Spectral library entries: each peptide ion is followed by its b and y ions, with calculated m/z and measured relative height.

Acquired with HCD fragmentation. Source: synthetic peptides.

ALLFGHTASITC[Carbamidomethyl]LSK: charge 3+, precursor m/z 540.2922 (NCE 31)
147.113 [75] [y1]
185.128 [100] [b2]
234.145 [30] [y2]
298.213 [9] [b3]
347.229 [13] [y3]
361.199 [20] [y6 2+]
404.715 [7] [y7 2+]
506.285 [4] [b10 2+]
507.260 [6] [y4]
559.287 [26] [y10 2+]
587.798 [28] [y11 2+]
608.307 [48] [y5]
661.332 [49] [y12 2+]
717.874 [47] [y13 2+]
721.391 [8] [y6]
774.416 [22] [y14 2+]
808.423 [35] [y7]
879.460 [26] [y8]
1117.567 [4] [y10]
1174.589 [20] [y11]
1321.657 [5] [y12]

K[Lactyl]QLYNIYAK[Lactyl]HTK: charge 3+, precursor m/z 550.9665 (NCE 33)
147.113 [24] [y1]
248.160 [15] [y2]
328.690 [8] [y5 2+]
329.182 [59] [b2]
360.190 [3] [b5 2+]
385.219 [44] [y3]
410.222 [14] [y6 2+]
442.266 [59] [b3]
466.764 [5] [y7 2+]
523.785 [5] [y8 2+]
585.336 [35] [y4]
605.329 [30] [b4]
656.373 [95] [y5]
719.372 [49] [b5]
819.436 [100] [y6]
832.456 [21] [b6]
932.520 [14] [y7]
1046.563 [12] [y8]
1209.626 [6] [y9]

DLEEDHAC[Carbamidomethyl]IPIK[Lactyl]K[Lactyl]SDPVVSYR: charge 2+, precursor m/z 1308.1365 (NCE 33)
175.119 [10] [y1]
229.118 [3] [b2]
338.182 [3] [y2]
358.161 [4] [b3]
425.214 [9] [y3]
524.283 [5] [y4]
602.230 [4] [b5]
720.404 [100] [y6]
739.289 [18] [b6]
810.326 [23] [b7]
835.431 [5] [y7]
922.463 [7] [y8]
1122.579 [8] [y9]
1194.081 [3] [y19 2+]
1322.695 [8] [y10]
1532.832 [63] [y12]
1645.916 [7] [y13]

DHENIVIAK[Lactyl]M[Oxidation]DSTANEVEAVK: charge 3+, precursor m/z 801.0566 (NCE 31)
147.113 [35] [y1]
246.181 [3] [y2]
253.093 [6] [b2]
273.168 [2] [y5 2+]
317.218 [6] [y3]
382.136 [4] [b3]
446.261 [11] [y4]
496.179 [2] [b4]
524.269 [100] [y10 2+]
609.263 [22] [b5]
708.331 [19] [b6]
721.335 [1] [b12 2+]
755.359 [3] [y13 2+]
788.415 [5] [y7]
821.415 [16] [b7]
859.452 [11] [y8]
892.452 [15] [b8]
960.500 [6] [y9]
1092.568 [7] [b9]
1162.559 [5] [y11]
1309.594 [5] [y12]
1354.631 [1] [b11]
1580.747 [1] [y14]